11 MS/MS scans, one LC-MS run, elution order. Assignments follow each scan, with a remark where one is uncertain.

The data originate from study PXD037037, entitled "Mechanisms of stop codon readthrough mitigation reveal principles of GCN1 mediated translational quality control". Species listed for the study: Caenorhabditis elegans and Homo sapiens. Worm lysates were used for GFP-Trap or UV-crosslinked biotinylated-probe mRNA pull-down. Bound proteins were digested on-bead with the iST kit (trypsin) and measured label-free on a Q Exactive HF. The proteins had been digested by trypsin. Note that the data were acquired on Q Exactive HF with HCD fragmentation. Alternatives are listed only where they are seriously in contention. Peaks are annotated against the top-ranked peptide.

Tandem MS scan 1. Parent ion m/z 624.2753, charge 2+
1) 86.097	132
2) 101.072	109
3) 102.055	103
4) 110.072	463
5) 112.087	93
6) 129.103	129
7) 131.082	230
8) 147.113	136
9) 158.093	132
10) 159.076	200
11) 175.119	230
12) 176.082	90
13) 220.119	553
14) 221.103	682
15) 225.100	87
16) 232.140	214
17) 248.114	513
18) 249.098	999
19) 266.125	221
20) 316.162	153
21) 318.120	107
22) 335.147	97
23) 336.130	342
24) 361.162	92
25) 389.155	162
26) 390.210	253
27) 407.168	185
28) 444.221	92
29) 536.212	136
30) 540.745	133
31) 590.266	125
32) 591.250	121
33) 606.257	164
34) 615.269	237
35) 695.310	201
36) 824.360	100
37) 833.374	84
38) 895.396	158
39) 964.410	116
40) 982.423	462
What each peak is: 249.098 -> b2-NH3 | 248.114 -> b2-H2O | 110.072 -> immonium H | 982.423 -> y9 | 336.130 -> b3-NH3 | 390.210 -> y4 | 615.269 -> precursor-H2O++ | 175.119 -> y1 | 131.082 -> internal SA-CO | 266.125 -> b2 | 232.140 -> y2 | 695.310 -> y6 | 159.076 -> internal SA | 407.168 -> b4-NH3 | 895.396 -> y8 | 316.162 -> y3-NH3 | 536.212 -> b5-NH3 | 158.093 -> y1-NH3 | 590.266 -> y5-H2O | 591.250 -> y5-NH3 | 964.410 -> y9-H2O | 101.072 -> a1 | 102.055 -> immonium E | 824.360 -> y7 | 335.147 -> b3-H2O | 112.087 -> immonium R-NH3 | 225.100 -> internal HS
Possible identities:
1. QHSAESW(diox)GTGR (90%)
Theoretical neutral mass: 1246.5327 Da
Bonds covered: 7 of 10
Observed mass: 1246.536 Da

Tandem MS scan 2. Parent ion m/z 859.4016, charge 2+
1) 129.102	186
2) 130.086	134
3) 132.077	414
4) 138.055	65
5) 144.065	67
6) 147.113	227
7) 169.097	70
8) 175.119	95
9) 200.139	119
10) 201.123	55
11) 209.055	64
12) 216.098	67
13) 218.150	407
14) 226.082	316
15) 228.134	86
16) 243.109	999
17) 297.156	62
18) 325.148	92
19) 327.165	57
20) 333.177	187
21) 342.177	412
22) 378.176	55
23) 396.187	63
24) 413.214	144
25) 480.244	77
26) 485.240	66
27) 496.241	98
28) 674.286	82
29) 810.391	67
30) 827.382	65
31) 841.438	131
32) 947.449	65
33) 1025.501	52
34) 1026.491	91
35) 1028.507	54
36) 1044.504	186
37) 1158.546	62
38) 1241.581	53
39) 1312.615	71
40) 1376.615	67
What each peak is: 243.109 -> b2 | 342.177 -> b3 | 218.150 -> y2 | 226.082 -> b2-NH3 | 147.113 -> y1 | 333.177 -> y3 | 1044.504 -> y9 | 129.102 -> y1-H2O | 413.214 -> b4 | 130.086 -> y1-NH3 | 200.139 -> y2-H2O | 325.148 -> b3-NH3 | 1026.491 -> y9-H2O | 228.134 -> internal QV | 674.286 -> b6 | 480.244 -> y4 | 216.098 -> internal NT | 1376.615 -> y12 | 947.449 -> y8 | 396.187 -> b4-NH3 | 1158.546 -> y10 | 201.123 -> y2-NH3 | 1241.581 -> y11-CH4SO
Possible identities:
1. NQVAM(ox)NPH(ox)NTVFDAK (45%)
2. NQVAM(ox)NP(ox)HNTVFDAK (10%)
Localization is not certain.
Observed mass: 1716.789 Da

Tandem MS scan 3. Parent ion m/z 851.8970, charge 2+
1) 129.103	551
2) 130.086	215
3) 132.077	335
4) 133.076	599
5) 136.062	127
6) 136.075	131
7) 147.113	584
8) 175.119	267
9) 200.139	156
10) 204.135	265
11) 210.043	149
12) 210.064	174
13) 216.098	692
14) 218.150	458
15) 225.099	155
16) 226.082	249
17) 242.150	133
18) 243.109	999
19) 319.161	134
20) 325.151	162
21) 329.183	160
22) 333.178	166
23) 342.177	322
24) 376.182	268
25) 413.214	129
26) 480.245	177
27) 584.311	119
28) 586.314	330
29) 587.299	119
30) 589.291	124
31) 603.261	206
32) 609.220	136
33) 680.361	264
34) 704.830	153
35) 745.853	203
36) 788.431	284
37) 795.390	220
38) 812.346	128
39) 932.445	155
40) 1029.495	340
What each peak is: 243.109 -> b2 | 147.113 -> y1 | 129.103 -> y1-H2O | 218.150 -> y2 | 1029.495 -> y9 | 342.177 -> b3 | 680.361 -> y6 | 226.082 -> b2-NH3 | 795.390 -> y7 | 130.086 -> y1-NH3 | 480.245 -> y4 | 333.178 -> y3 | 325.151 -> b3-NH3 | 200.139 -> y2-H2O | 932.445 -> y8 | 225.099 -> b2-H2O | 413.214 -> b4
Possible identities:
1. NQVAM(ox)NPHN(deam)TVFDAK (98%)
Theoretical neutral mass: 1701.7781 Da
Bonds covered: 11 of 14
Observed mass: 1701.779 Da

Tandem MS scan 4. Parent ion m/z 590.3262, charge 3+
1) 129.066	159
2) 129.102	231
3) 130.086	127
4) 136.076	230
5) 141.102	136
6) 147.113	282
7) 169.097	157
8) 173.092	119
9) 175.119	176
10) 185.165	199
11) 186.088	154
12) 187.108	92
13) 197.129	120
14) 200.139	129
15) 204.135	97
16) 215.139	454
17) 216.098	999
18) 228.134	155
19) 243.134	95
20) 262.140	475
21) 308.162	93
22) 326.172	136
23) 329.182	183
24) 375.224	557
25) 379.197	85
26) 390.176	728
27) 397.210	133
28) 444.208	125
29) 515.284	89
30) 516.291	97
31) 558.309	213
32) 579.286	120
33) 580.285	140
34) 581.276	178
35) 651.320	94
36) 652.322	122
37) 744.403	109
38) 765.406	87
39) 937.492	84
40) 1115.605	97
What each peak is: 147.113 -> y1 | 129.102 -> y1-H2O | 558.309 -> y12++ | 129.066 -> b2 | 186.088 -> b3 | 130.086 -> y1-NH3 | 204.135 -> y2 | 1115.605 -> y12 | 187.108 -> y2-NH3
Possible identities:
1. GAGQNIIPASTGAAK(cm)AVGK (35%)
Observed mass: 1767.957 Da

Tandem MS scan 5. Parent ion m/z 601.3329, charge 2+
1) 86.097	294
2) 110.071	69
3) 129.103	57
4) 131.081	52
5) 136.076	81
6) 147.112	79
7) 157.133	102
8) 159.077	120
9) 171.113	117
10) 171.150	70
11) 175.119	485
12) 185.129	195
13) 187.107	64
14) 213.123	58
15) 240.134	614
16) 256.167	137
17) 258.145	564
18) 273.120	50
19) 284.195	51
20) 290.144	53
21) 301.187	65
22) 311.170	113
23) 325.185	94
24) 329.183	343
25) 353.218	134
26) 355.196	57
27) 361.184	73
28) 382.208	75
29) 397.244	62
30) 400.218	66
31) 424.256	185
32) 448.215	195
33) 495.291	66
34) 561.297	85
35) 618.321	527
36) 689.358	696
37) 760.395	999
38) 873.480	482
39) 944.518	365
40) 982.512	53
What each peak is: 760.395 -> y8 | 689.358 -> y7 | 240.134 -> b3-H2O | 258.145 -> b3 | 618.321 -> y6 | 175.119 -> y1 | 873.480 -> y9 | 944.518 -> y10 | 329.183 -> b4 | 86.097 -> immonium L/I | 448.215 -> y4 | 185.129 -> internal AL | 424.256 -> b5-H2O | 256.167 -> internal ALA | 159.077 -> b2 | 171.113 -> internal VA | 311.170 -> b4-H2O | 157.133 -> internal AL-CO | 561.297 -> y5 | 361.184 -> y3 | 495.291 -> b6-H2O | 301.187 -> a4 | 187.107 -> internal SV | 290.144 -> y2 | 131.081 -> a2 | 284.195 -> internal VAL | 273.120 -> y2-NH3
Possible identities:
1. ASVALAAGLSADR (99%)
Theoretical neutral mass: 1200.6463 Da
Bonds covered: 11 of 12
Observed mass: 1200.651 Da
Cleavage: one end was not made by the enzyme

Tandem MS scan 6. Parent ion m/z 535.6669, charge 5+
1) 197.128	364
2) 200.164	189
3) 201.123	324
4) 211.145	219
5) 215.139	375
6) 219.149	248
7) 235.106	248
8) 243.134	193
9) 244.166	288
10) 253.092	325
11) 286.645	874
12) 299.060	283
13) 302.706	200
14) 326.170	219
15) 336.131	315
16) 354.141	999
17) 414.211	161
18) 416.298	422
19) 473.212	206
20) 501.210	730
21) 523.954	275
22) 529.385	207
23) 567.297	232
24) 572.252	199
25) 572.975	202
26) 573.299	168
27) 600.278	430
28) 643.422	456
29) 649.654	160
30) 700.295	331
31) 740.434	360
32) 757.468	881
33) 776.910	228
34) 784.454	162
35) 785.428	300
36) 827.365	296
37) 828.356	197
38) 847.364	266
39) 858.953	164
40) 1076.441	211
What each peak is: 354.141 -> b3 | 757.468 -> y6 | 501.210 -> b4 | 643.422 -> y5 | 600.278 -> b5 | 416.298 -> y3 | 740.434 -> y6-NH3 | 253.092 -> internal N(deam)H | 336.131 -> b3-H2O | 785.428 -> y13++ | 523.954 -> y13+++ | 776.910 -> y13-NH3++ | 529.385 -> y4 | 473.212 -> a4 | 572.975 -> y14+++ | 858.953 -> y14++
Possible identities:
1. TN(deam)HFVEGGDFGNREDQINNLLRK (85%)
Theoretical neutral mass: 2673.2895 Da
Bonds covered: 9 of 22
Observed mass: 2673.298 Da

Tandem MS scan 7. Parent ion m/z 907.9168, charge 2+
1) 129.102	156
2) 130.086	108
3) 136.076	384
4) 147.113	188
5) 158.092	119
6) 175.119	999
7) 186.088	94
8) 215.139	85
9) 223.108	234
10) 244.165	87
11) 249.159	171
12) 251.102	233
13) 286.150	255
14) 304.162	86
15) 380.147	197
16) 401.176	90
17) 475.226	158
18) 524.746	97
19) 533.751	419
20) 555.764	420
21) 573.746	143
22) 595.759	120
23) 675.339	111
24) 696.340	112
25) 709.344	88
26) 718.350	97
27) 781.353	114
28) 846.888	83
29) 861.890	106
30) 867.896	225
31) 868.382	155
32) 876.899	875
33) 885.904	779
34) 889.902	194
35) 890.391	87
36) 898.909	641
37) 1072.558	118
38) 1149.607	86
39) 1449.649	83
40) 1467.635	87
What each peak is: 175.119 -> y1 | 898.909 -> precursor-H2O++ | 136.076 -> immonium Y | 286.150 -> y2-H2O | 223.108 -> a2 | 251.102 -> b2 | 380.147 -> b3 | 475.226 -> y4 | 158.092 -> y1-NH3 | 1072.558 -> y10 | 675.339 -> y6 | 718.350 -> y13++ | 186.088 -> internal GQ | 401.176 -> y3-NH3 | 709.344 -> y13-H2O++ | 304.162 -> y2 | 215.139 -> internal IT
Possible identities:
1. SYELPDGQVITVGNER with a calcium ion in place of two protons (+37.947 Da); the site is not settled (40%)
Observed mass: 1813.819 Da

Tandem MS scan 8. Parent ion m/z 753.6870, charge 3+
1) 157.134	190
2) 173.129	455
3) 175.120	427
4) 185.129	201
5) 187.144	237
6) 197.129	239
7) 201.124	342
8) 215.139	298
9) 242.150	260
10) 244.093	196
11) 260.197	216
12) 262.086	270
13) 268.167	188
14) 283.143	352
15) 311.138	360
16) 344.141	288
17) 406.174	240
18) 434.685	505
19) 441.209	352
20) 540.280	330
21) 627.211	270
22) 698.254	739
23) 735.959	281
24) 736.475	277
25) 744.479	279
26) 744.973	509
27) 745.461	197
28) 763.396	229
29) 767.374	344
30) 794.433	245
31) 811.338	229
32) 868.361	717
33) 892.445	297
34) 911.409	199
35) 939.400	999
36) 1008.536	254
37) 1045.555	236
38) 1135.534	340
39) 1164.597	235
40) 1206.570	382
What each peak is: 939.400 -> b9 | 698.254 -> b6 | 868.361 -> b8 | 434.685 -> b8++ | 1206.570 -> y10 | 1135.534 -> y9 | 892.445 -> y7 | 627.211 -> b5 | 262.086 -> internal C(cam)T | 242.150 -> internal ALG | 406.174 -> b7++ | 187.144 -> y3++ | 811.338 -> b7 | 763.396 -> y6 | 260.197 -> y2 | 185.129 -> internal AL | 911.409 -> a9 | 244.093 -> internal NE | 157.134 -> internal AL-CO
Possible identities:
1. HEC(cam)AEALGAIANEEC(cam)TEILK isolated at M+1 (99%)
Theoretical neutral mass: 2257.0355 Da
Bonds covered: 11 of 19
Observed mass: 2258.039 Da (M+1 peak)

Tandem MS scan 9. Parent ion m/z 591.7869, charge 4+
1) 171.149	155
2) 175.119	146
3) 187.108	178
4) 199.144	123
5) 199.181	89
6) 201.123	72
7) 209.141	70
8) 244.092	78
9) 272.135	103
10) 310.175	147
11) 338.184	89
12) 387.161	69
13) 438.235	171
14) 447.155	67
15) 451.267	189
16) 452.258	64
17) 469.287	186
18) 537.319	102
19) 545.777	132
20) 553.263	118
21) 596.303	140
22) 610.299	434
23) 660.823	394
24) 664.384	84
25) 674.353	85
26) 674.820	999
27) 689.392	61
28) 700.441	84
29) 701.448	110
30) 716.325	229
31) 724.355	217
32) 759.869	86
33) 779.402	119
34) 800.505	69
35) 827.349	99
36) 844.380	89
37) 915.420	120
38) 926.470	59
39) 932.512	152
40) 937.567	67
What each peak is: 674.820 -> b11++ | 610.299 -> b10++ | 716.325 -> y6 | 724.355 -> b12++ | 438.235 -> y4 | 310.175 -> y2 | 545.777 -> b9++ | 915.420 -> y8 | 553.263 -> y5 | 272.135 -> b2 | 827.349 -> y7-NH3 | 844.380 -> y7 | 759.869 -> b13++ | 244.092 -> internal DGA | 387.161 -> b3 | 447.155 -> internal MGEE
Possible identities:
1. RDDRVFLMGEEVAQYDGAYK isolated at M+2 (99%)
Theoretical neutral mass: 2361.1059 Da
Bonds covered: 11 of 19
Observed mass: 2363.118 Da (M+2 peak)

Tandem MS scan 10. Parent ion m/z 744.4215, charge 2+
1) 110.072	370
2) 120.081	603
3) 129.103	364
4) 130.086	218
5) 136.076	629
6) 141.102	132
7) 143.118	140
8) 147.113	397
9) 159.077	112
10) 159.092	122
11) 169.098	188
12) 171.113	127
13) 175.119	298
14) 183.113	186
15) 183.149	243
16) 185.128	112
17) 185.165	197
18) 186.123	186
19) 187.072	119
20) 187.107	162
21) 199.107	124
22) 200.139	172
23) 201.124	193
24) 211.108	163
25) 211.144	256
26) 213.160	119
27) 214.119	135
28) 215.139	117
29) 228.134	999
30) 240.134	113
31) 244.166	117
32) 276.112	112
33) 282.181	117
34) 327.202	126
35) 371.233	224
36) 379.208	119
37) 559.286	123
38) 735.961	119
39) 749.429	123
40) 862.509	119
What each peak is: 228.134 -> b2 | 110.072 -> immonium H | 371.233 -> y4 | 200.139 -> a2 | 211.108 -> b2-NH3 | 327.202 -> b3 | 749.429 -> y8 | 862.509 -> y9 | 379.208 -> internal ALGH | 282.181 -> internal PLA
Possible identities:
1. LNVNGGAIALGHPLAA (80%)
Observed mass: 1486.828 Da

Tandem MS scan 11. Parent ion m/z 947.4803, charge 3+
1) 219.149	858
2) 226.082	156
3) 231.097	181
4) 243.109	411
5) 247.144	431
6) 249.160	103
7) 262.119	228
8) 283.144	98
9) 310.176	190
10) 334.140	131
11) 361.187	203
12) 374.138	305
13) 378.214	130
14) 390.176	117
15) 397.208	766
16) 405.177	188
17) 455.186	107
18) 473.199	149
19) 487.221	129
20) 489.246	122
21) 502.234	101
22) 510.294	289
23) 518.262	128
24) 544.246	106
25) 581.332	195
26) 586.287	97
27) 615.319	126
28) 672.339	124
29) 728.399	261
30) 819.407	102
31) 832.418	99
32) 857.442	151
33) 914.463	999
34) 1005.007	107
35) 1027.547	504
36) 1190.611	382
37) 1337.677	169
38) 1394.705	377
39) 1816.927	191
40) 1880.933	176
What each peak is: 914.463 -> y8 | 219.149 -> a2 | 397.208 -> y3 | 1027.547 -> y9 | 247.144 -> b2 | 243.109 -> internal NQ | 1190.611 -> y10 | 1394.705 -> y12 | 374.138 -> internal PEM(ox) | 510.294 -> y4 | 728.399 -> y6 | 262.119 -> internal FN | 361.187 -> b3 | 581.332 -> y5 | 1816.927 -> y16-CH4SO | 310.176 -> y2 | 405.177 -> internal GEFA | 231.097 -> internal TE | 1880.933 -> y16 | 1337.677 -> y11 | 857.442 -> y7 | 473.199 -> internal NQTE | 334.140 -> internal GEF | 487.221 -> internal PEM(ox)I | 489.246 -> b4 | 390.176 -> internal FNQ | 1005.007 -> y17++ | 544.246 -> internal PEM(ox)IG | 819.407 -> y14-NH3++ | 502.234 -> internal KPEM(ox) | 832.418 -> b7
Possible identities:
1. VFNQTEIKPEM(ox)IGFYLGEFAISYK (85%)
2. VFNQTEIKP(ox)EMIGFYLGEFAISYK (10%)
Localization is not certain.
Theoretical neutral mass: 2839.4143 Da
Bonds covered: 16 of 23
Observed mass: 2839.419 Da